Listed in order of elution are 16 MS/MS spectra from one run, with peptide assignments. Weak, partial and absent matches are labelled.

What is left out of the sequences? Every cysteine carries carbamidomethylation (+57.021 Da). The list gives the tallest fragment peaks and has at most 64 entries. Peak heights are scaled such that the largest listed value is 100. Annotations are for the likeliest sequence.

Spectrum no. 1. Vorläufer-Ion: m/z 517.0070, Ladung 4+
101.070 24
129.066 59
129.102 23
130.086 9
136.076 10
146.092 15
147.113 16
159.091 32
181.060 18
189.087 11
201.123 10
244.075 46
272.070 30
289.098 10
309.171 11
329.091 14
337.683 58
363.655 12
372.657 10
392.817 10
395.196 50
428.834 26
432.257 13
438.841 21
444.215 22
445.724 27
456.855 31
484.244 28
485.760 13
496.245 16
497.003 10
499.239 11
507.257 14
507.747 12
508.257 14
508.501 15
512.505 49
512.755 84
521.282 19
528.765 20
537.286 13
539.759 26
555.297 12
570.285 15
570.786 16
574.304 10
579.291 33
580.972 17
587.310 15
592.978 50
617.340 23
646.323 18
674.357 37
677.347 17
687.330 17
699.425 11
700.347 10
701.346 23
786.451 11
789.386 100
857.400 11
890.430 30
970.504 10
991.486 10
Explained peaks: 147.113 [y1 +K], 432.257 [y3 +ER], 617.340 [y5 +GQ], 309.171 [y5 2+], 674.357 [y6 +G], 337.683 [y6 2+], 789.386 [y7 +N[Deamidated]], 395.196 [y7 2+], 890.430 [y8 +T], 445.724 [y8 2+], 991.486 [y9 +T], 496.245 [y9 2+], 539.759 [y10 2+ +S], 521.282 [y14 3+], 592.978 [y17 3+ +GGT], 646.323 [y18 3+ +C], 289.098 [b2 +QC], 129.102 [y1-H2O], 130.086 [y1-NH3], 272.070 [b2-NH3], 329.091 [b3-NH3], 372.657 [b7-NH3 2+], 857.400 [b8-NH3], 528.765 [b10-H2O 2+], 579.291 [b11-H2O 2+], 687.330 [b13-H2O 2+], 101.070 [a1], 512.505 [precursor-H2O 4+], 512.755 [precursor-NH3 4+], 189.087 [internal ST], 201.123 [internal IS]
Candidates, best first:
1. QCGGTTRIISTTN[Deamidated]GGQERK, 99%
Precursor error: -1.4 ppm; Observed mass: 2063.999 Da

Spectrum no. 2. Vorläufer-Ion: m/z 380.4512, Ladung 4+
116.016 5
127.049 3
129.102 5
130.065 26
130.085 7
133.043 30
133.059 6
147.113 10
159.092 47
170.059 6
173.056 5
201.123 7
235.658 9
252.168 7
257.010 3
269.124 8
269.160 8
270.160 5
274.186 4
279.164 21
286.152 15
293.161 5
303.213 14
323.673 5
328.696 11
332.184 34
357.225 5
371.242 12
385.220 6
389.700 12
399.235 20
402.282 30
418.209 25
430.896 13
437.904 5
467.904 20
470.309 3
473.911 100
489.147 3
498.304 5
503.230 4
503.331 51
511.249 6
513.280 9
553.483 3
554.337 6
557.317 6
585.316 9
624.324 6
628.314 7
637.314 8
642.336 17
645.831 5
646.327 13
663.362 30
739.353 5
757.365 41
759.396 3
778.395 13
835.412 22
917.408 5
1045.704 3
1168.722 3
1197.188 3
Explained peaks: 147.113 [y1 +K], 303.213 [y2 +R], 402.282 [y3 +V], 503.331 [y4 +T], 252.168 [y4 2+], 663.362 [y5 +C], 332.184 [y5 2+], 778.395 [y6 +D], 389.700 [y6 2+], 835.412 [y7 +G], 418.209 [y7 2+], 511.249 [y8 2+ +W], 430.896 [y10 3+ +RI], 473.911 [y11 3+ +E], 385.220 [b3 +VER], 498.304 [b4 +I], 129.102 [y1-H2O], 130.085 [y1-NH3], 323.673 [y5-NH3 2+], 201.123 [a2], 357.225 [a3], 470.309 [a4], 173.056 [internal GD], 286.152 [internal ER], 399.235 [internal ERI], 585.316 [internal ERIW], 133.043 [imm(C(cam))], 159.092 [imm(W)]
Candidates, best first:
1. VERIWGDCTVRK, 99%
Precursor error: -1.0 ppm; Observed mass: 1517.776 Da

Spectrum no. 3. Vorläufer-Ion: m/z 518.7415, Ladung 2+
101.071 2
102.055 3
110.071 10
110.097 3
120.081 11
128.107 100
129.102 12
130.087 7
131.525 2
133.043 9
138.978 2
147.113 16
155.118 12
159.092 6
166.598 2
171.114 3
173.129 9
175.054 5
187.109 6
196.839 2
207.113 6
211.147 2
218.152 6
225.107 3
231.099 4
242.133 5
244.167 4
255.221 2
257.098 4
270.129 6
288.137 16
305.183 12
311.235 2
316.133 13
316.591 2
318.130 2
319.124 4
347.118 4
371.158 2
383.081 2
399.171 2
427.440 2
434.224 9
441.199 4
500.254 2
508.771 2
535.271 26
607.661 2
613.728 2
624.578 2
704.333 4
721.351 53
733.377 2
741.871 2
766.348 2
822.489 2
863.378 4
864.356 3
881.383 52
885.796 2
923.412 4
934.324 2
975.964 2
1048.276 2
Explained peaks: 147.113 [y1 +K], 218.152 [y2 +A], 305.183 [y3 +S], 434.224 [y4 +E], 535.271 [y5 +T], 721.351 [y6 +W], 881.383 [y7 +C], 441.199 [y7 2+], 316.133 [b2 +[Acetyl]-LC], 129.102 [y1-H2O], 130.087 [y1-NH3], 704.333 [y6-NH3], 863.378 [y7-H2O], 864.356 [y7-NH3], 128.107 [a1], 288.137 [a2], 231.099 [internal TE], 318.130 [internal TES], 319.124 [internal CW-CO], 347.118 [internal CW], 102.055 [imm(E)], 133.043 [imm(C(cam))], 159.092 [imm(W)]
Candidates, best first:
1. [Acetyl]-LCWTESAK, 99%
Precursor error: -1.0 ppm; Observed mass: 1035.468 Da

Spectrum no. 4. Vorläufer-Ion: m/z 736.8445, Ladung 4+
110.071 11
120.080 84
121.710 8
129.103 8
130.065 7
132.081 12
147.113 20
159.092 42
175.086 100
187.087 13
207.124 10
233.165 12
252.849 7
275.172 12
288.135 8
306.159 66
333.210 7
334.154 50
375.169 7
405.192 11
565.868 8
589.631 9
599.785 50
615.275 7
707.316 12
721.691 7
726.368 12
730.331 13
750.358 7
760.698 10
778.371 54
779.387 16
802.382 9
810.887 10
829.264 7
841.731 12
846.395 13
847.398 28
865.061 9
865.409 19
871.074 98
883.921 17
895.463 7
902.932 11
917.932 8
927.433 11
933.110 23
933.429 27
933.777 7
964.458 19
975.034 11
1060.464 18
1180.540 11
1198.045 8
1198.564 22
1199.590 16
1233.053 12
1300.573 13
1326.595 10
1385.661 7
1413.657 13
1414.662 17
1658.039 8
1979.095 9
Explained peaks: 147.113 [y1 +K], 275.172 [y2 +Q], 778.371 [y6], 964.458 [y7 +W], 1198.564 [y9 +PH], 599.785 [y9 2+], 883.921 [y15 2+], 847.398 [y22 3+], 871.074 [y23 3+ +A], 933.110 [y24 3+ +W], 334.154 [b2 +FW], 405.192 [b3 +A], 933.429 [b24 3+], 129.103 [y1-H2O], 1180.540 [y9-H2O], 1326.595 [b23-H2O 2+], 306.159 [a2], 110.071 [imm(H)], 120.080 [imm(F)], 159.092 [imm(W)]
Candidates, best first:
1. FWANFARNGNPN[Deamidated]GEGLPHWPEYNQK, 70%
2. FWANFARN[Deamidated]GNPNGEGLPHWPEYNQK, 10%
The doubt is over which residue is modified.
Observed mass: 2943.349 Da

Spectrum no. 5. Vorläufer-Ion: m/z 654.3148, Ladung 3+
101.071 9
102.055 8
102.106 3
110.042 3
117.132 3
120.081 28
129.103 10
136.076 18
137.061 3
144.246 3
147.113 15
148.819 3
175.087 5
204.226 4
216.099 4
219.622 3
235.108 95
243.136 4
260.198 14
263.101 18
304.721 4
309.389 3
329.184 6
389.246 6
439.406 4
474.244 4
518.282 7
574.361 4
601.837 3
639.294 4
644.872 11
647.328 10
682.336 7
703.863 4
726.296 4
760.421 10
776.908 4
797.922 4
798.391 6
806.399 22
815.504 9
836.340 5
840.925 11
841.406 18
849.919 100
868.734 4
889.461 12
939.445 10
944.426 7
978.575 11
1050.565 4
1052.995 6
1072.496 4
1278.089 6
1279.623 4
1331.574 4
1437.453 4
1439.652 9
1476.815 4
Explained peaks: 147.113 [y1 +K], 260.198 [y2 +I], 389.246 [y3 +E], 518.282 [y4 +E], 647.328 [y5 +E], 760.421 [y6 +L], 889.461 [y7 +E], 806.399 [y12 2+], 849.919 [y13 2+ +S], 263.101 [b2 +DF], 944.426 [b7], 1072.496 [b8 +Q], 129.103 [y1-H2O], 840.925 [y13-H2O 2+], 841.406 [y13-NH3 2+], 235.108 [a2], 243.136 [internal EL], 101.071 [imm(Q)], 102.055 [imm(E)], 120.081 [imm(F)], 136.076 [imm(Y)]
Candidates, best first:
1. DFSFRYQQELEEEIK, 99%
Precursor error: +0.6 ppm; Observed mass: 1959.923 Da

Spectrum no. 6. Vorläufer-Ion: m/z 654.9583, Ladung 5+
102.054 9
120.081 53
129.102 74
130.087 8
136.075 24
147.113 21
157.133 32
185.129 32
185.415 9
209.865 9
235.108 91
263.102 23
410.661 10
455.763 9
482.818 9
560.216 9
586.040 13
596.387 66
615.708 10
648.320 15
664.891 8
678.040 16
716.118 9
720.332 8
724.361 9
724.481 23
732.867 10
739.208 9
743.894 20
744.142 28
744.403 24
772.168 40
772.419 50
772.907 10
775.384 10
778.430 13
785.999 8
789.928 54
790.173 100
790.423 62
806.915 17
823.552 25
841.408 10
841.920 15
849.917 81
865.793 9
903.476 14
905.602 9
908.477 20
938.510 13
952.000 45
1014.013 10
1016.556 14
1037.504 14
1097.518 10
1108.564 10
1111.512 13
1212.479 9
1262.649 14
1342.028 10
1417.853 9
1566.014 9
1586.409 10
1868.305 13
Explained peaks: 147.113 [y1 +K], 596.387 [y5], 724.481 [y6 +K], 823.552 [y7 +V], 903.476 [y15 2+], 952.000 [y16 2+ +P], 744.403 [y19 3+ +TVK], 185.129 [b2 +IA], 938.510 [b8], 129.102 [y1-H2O], 130.087 [y1-NH3], 157.133 [a2], 102.054 [imm(E)], 120.081 [imm(F)], 136.075 [imm(Y)]
Candidates, best first:
1. IAILHENFTTVKPEDAYEDFIVKPPVRK as its M+1 isotope, 90%
Observed mass: 3269.755 Da (M+1 peak)

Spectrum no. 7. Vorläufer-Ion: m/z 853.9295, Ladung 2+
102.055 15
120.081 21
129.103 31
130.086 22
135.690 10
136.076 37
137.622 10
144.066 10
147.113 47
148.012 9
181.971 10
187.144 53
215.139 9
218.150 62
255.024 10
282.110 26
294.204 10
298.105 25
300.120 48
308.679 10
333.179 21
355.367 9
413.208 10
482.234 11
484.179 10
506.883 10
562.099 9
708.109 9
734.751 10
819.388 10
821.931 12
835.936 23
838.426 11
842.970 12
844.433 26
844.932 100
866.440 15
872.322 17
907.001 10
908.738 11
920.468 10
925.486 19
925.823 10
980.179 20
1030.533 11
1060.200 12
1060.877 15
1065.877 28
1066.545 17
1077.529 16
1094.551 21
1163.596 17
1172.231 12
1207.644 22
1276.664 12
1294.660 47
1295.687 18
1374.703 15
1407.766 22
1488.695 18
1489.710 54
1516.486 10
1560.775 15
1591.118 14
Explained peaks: 147.113 [y1 +K], 218.150 [y2 +A], 333.179 [y3 +D], 866.440 [y7], 1094.551 [y9 +LD], 1207.644 [y10 +L], 1294.660 [y11 +S], 1407.766 [y12 +L], 300.120 [b2 +[Acetyl]-EQ], 413.208 [b3 +L], 1374.703 [b11], 1489.710 [b12 +D], 1560.775 [b13 +A], 129.103 [y1-H2O], 130.086 [y1-NH3], 1077.529 [y9-NH3], 1276.664 [y11-H2O], 282.110 [b2-H2O], 482.234 [b4-H2O], 144.066 [a1], 844.932 [precursor-H2O 2+], 102.055 [imm(E)], 120.081 [imm(F)]
Candidates, best first:
1. [Acetyl]-EQLSLLDRFTEDAK, 99%
Precursor error: -4.6 ppm; Observed mass: 1705.844 Da

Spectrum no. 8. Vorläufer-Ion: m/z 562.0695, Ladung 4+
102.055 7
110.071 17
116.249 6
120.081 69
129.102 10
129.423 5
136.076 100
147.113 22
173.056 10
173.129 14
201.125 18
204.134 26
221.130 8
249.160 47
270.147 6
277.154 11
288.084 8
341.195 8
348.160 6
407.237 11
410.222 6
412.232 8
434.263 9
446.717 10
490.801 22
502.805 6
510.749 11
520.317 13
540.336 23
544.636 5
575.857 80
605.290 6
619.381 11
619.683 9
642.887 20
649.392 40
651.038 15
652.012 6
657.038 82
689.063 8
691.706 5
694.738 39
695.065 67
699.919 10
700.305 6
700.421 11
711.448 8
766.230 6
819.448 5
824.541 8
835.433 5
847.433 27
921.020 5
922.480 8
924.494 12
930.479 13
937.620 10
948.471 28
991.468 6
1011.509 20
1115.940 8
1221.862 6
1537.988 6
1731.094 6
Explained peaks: 147.113 [y1 +K], 204.134 [y2 +G], 341.195 [y3 +H], 412.232 [y4 +A], 434.263 [y8 2+], 490.801 [y9 2+ +L], 540.336 [y10 2+ +V], 575.857 [y11 2+ +A], 649.392 [y12 2+ +F], 699.919 [y13 2+ +T], 657.038 [y18 3+], 694.738 [y19 3+ +I], 277.154 [b2 +YI], 847.433 [b7], 948.471 [b8 +T], 129.102 [y1-H2O], 930.479 [b8-H2O], 249.160 [a2], 173.056 [internal GD], 173.129 [internal LS-CO], 201.125 [internal LS], 102.055 [imm(E)], 110.071 [imm(H)], 120.081 [imm(F)], 136.076 [imm(Y)], 700.421 [y13 2+ M+1]
Candidates, best first:
1. YILRGDETFAVLSRLVAHGK, 99%
Precursor error: +4.9 ppm; Observed mass: 2244.249 Da

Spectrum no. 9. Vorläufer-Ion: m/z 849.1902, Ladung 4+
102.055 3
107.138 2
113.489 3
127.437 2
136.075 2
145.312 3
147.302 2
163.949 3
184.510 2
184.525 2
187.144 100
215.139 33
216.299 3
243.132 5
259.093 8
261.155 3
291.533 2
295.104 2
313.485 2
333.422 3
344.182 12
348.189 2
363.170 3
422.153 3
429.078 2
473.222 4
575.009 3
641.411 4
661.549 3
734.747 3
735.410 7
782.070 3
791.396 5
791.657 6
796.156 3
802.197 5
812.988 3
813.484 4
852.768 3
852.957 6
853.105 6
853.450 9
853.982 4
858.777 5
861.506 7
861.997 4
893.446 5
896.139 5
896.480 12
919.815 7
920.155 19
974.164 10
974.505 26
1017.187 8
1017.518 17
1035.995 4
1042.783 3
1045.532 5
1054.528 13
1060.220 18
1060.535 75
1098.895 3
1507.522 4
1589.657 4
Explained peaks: 261.155 [y2 +NK], 852.957 [y14 2+], 734.747 [y18 3+], 858.777 [y21 3+ +CPD], 896.480 [y22 3+ +I], 920.155 [y23 3+ +A], 974.505 [y24 3+ +Y], 1017.518 [y25 3+ +E], 1060.535 [y26 3+ +E], 215.139 [b2 +TI], 344.182 [b3 +E], 473.222 [b4 +E], 893.446 [b15-NH3 2+], 187.144 [a2], 243.132 [internal IE], 259.093 [internal EE], 102.055 [imm(E)], 136.075 [imm(Y)]
Candidates, best first:
1. TIEEYAICPDLRIDLSRLGRQEFDLENK, 90%
Precursor error: +8.3 ppm; Observed mass: 3392.732 Da

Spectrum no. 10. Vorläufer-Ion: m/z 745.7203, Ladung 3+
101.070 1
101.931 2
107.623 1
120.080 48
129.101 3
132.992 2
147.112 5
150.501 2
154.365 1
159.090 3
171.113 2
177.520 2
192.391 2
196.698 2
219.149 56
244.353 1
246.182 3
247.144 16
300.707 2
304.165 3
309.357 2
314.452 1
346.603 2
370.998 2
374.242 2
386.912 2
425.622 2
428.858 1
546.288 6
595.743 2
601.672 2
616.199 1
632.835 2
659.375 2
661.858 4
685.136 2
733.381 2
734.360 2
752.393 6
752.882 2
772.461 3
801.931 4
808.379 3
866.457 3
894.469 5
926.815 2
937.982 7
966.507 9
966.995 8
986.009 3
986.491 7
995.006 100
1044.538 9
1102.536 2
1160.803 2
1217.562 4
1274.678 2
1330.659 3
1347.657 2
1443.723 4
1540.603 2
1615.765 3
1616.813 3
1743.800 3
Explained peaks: 147.112 [y1 +K], 246.182 [y2 +V], 374.242 [y3 +Q], 546.288 [y5 +GD], 659.375 [y6 +L], 772.461 [y7 +L], 752.393 [y13 2+], 801.931 [y14 2+ +V], 894.469 [y16 2+ +GQ], 937.982 [y17 2+ +S], 966.507 [y18 2+ +G], 995.006 [y19 2+ +G], 1044.538 [y20 2+ +V], 247.144 [b2 +FV], 304.165 [b3 +G], 129.101 [y1-H2O], 986.009 [y19-H2O 2+], 1330.659 [b13-H2O], 986.491 [b19-H2O 2+], 219.149 [a2], 171.113 [internal LG], 101.070 [imm(Q)], 120.080 [imm(F)]
Candidates, best first:
1. FVGGSGQVSERIMDLLGDQVK, 99%
Precursor error: +1.1 ppm; Observed mass: 2234.139 Da

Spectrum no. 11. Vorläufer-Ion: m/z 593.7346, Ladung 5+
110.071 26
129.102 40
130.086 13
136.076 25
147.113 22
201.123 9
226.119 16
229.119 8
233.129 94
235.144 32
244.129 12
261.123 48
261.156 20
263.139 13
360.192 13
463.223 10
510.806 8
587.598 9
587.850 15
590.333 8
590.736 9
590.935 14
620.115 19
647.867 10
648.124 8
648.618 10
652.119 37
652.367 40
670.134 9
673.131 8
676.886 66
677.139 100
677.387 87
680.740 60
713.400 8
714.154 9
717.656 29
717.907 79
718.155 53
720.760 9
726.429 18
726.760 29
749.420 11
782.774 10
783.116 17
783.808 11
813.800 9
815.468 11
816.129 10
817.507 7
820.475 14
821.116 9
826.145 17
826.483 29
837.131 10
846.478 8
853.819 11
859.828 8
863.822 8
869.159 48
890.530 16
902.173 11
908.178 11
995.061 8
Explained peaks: 147.113 [y1 +K], 261.156 [y2 +N], 680.740 [y18 3+], 726.429 [y19 3+ +H], 826.145 [y22 3+ +EGL], 261.123 [b2 +PY], 360.192 [b3 +V], 463.223 [b8 2+], 902.173 [b24 3+], 129.102 [y1-H2O], 130.086 [y1-NH3], 244.129 [y2-NH3], 826.483 [y8-H2O], 233.129 [a2], 590.333 [precursor-NH3 5+], 110.071 [imm(H)], 136.076 [imm(Y)], 726.760 [y19 3+ M+1]
Candidates, best first:
1. PYVEEGLHPQIIIRAFRTATQLAVNK, 90%
Precursor error: +0.7 ppm; Observed mass: 2963.637 Da

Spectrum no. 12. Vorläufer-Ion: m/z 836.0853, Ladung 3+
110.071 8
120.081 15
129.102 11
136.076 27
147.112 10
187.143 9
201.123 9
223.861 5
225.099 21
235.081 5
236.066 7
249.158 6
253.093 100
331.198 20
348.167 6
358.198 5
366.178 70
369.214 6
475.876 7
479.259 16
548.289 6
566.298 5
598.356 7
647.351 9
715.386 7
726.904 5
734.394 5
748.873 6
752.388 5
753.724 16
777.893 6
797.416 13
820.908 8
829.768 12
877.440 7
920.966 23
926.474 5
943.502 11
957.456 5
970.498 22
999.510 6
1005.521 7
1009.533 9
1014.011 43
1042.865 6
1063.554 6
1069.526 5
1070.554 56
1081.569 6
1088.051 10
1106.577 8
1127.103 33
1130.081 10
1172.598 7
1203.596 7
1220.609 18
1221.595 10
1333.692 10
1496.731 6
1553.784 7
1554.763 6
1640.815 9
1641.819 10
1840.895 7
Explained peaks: 147.112 [y1 +K], 331.198 [y3 +PS], 715.386 [y6 +RNN], 358.198 [y6 2+], 943.502 [y8 +LD], 1106.577 [y9 +Y], 1220.609 [y10 +N], 1333.692 [y11 +I], 1496.731 [y12 +Y], 748.873 [y12 2+], 1553.784 [y13 +G], 1640.815 [y14 +S], 820.908 [y14 2+], 877.440 [y15 2+ +L], 1840.895 [y16 +S], 920.966 [y16 2+], 970.498 [y17 2+ +V], 1014.011 [y18 2+ +S], 1070.554 [y19 2+ +L], 1127.103 [y20 2+ +L], 797.416 [y21 3+ +H], 253.093 [b2 +DH], 366.178 [b3 +L], 479.259 [b4 +L], 566.298 [b5 +S], 752.388 [b7 +VS], 1009.533 [b10 +LSG], 1172.598 [b11 +Y], 1088.051 [b19 2+], 129.102 [y1-H2O], 926.474 [y8-NH3], 1203.596 [y10-NH3], 235.081 [b2-H2O], 348.167 [b3-H2O], 548.289 [b5-H2O], 647.351 [b6-H2O], 734.394 [b7-H2O], 225.099 [a2], 829.768 [precursor-H2O 3+], 201.123 [internal LS], 110.071 [imm(H)], 136.076 [imm(Y)], 1641.819 [y14 M+1]
Candidates, best first:
1. DHLLSVSLSGYINYLDRNNPSK as its M+1 isotope, 90%
Observed mass: 2505.234 Da (M+1 peak)

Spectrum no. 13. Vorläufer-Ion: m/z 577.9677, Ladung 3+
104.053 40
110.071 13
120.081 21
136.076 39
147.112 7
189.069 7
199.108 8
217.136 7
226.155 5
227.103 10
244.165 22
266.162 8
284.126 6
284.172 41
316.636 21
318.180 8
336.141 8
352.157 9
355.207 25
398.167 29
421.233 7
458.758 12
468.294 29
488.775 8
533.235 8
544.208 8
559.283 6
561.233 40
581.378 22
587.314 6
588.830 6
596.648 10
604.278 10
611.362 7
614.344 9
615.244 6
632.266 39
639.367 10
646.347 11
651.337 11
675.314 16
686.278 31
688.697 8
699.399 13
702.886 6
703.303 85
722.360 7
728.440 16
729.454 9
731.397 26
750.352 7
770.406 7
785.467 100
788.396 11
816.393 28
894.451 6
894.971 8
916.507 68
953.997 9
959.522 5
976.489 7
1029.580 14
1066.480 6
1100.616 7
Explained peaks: 147.112 [y1 +K], 284.172 [y2 +H], 355.207 [y3 +A], 468.294 [y4 +L], 581.378 [y5 +I], 728.440 [y6 +F], 785.467 [y7 +G], 916.507 [y8 +M], 458.758 [y8 2+], 1029.580 [y9 +I], 1100.616 [y10 +A], 227.103 [b2 +PE], 284.126 [b3 +G], 398.167 [b4 +N], 561.233 [b5 +Y], 632.266 [b6 +A], 703.303 [b7 +A], 816.393 [b8 +I], 266.162 [y2-H2O], 544.208 [b5-NH3], 615.244 [b6-NH3], 686.278 [b7-NH3], 199.108 [a2], 533.235 [a5], 675.314 [a7], 788.396 [a8], 189.069 [internal MG], 318.180 [internal GFI], 104.053 [imm(M)], 110.071 [imm(H)], 120.081 [imm(F)], 136.076 [imm(Y)]
Candidates, best first:
1. PEGNYAAIMGFILAHK, 99%
Precursor error: -0.1 ppm; Observed mass: 1730.881 Da

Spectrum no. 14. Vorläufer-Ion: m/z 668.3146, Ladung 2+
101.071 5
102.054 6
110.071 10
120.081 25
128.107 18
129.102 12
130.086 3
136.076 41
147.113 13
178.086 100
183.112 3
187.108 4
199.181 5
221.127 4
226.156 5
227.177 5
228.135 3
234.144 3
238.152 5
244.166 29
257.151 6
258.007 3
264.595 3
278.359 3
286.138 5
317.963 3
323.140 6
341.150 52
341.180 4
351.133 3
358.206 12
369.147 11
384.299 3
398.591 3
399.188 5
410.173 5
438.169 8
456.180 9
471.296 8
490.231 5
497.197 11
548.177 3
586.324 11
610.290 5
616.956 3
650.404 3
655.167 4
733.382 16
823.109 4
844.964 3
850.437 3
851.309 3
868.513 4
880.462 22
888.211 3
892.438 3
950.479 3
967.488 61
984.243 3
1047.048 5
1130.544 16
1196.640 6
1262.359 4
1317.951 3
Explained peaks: 147.113 [y1 +K], 244.166 [y2 +P], 358.206 [y3 +N], 471.296 [y4 +L], 586.324 [y5 +D], 733.382 [y6 +F], 880.462 [y7 +F], 967.488 [y8 +S], 1130.544 [y9 +Y], 369.147 [b2 +[Acetyl]-YY], 456.180 [b3 +S], 129.102 [y1-H2O], 130.086 [y1-NH3], 226.156 [y2-H2O], 341.180 [y3-NH3], 950.479 [y8-NH3], 351.133 [b2-H2O], 438.169 [b3-H2O], 178.086 [a1], 341.150 [a2], 228.135 [internal LN], 410.173 [internal FFD], 490.231 [internal FDLN], 120.081 [imm(F)], 136.076 [imm(Y)]
Candidates, best first:
1. [Acetyl]-YYSFFDLNPK, 99%
Precursor error: -2.7 ppm; Observed mass: 1334.615 Da

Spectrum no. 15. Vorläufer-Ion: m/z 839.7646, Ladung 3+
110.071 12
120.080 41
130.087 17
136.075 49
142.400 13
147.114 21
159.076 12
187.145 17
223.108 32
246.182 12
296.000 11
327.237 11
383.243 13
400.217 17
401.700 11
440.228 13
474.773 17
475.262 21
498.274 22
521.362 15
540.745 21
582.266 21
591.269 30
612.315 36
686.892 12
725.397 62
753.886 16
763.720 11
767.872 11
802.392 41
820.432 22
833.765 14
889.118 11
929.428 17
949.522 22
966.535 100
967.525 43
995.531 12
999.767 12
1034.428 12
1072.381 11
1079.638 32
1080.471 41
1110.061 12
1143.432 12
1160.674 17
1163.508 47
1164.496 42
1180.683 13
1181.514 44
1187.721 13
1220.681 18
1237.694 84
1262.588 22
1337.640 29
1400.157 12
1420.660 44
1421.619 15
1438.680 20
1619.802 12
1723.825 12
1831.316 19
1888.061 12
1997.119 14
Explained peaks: 147.114 [y1 +K], 246.182 [y2 +V], 383.243 [y3 +H], 498.274 [y4 +D], 612.315 [y5 +N], 725.397 [y6 +I], 966.535 [y8 +QL], 1079.638 [y9 +I], 1180.683 [y10 +T], 1237.694 [y11 +G], 440.228 [b3 +[Acetyl]-LFH], 802.392 [b6 +TNF], 401.700 [b6 2+], 1080.471 [b8 +YD], 540.745 [b8 2+], 1181.514 [b9 +T], 591.269 [b9 2+], 1337.640 [b11 +VG], 1438.680 [b12 +T], 130.087 [y1-NH3], 949.522 [y8-NH3], 474.773 [y8-H2O 2+], 475.262 [y8-NH3 2+], 1220.681 [y11-NH3], 1163.508 [b9-H2O], 1164.496 [b9-NH3], 582.266 [b9-H2O 2+], 1262.588 [b10-H2O], 1420.660 [b12-H2O], 1421.619 [b12-NH3], 767.872 [b13-NH3 2+], 833.765 [precursor-H2O 3+], 159.076 [internal GT], 110.071 [imm(H)], 120.080 [imm(F)], 136.075 [imm(Y)]
Candidates, best first:
1. [Acetyl]-LFHTNFYDTVGTIQLINDHVK, 99%
Precursor error: +0.8 ppm; Observed mass: 2516.272 Da

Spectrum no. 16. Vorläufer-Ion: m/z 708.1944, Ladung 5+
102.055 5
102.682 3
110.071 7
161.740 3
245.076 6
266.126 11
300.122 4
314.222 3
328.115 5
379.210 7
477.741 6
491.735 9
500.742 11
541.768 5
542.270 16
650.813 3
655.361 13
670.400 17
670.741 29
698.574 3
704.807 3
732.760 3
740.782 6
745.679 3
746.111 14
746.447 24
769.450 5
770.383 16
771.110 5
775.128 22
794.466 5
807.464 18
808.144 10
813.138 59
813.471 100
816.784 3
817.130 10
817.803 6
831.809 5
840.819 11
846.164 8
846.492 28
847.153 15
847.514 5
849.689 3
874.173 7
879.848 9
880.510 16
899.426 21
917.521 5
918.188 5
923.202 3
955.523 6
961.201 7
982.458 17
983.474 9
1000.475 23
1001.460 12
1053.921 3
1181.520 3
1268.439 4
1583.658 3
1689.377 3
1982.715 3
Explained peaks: 670.400 [y17 3+], 746.111 [y19 3+ +NI], 775.128 [y20 3+ +S], 813.138 [y21 3+ +N], 846.164 [y22 3+ +V], 879.848 [y23 3+ +T], 961.201 [y25 3+ +DE], 266.126 [b2 +HQ], 379.210 [b3 +L], 542.270 [b4 +Y], 655.361 [b5 +I], 770.383 [b6 +D], 899.426 [b7 +E], 1000.475 [b8 +T], 500.742 [b8 2+], 650.813 [b11 2+ +VNS], 982.458 [b8-H2O], 491.735 [b8-H2O 2+], 541.768 [b9-NH3 2+], 245.076 [internal DE], 102.055 [imm(E)], 110.071 [imm(H)], 746.447 [y19 3+ M+1], 813.471 [y21 3+ M+1], 846.492 [y22 3+ M+1]
Candidates, best first:
1. HQLYIDETVNSNIPTNLRVLRSILENLRSK as its M+1 isotope, 85%
Observed mass: 3535.936 Da (M+1 peak)

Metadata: Origin (species): Homo sapiens. Proteins were cut into peptides with trypsin. MS/MS fragmentation: HCD.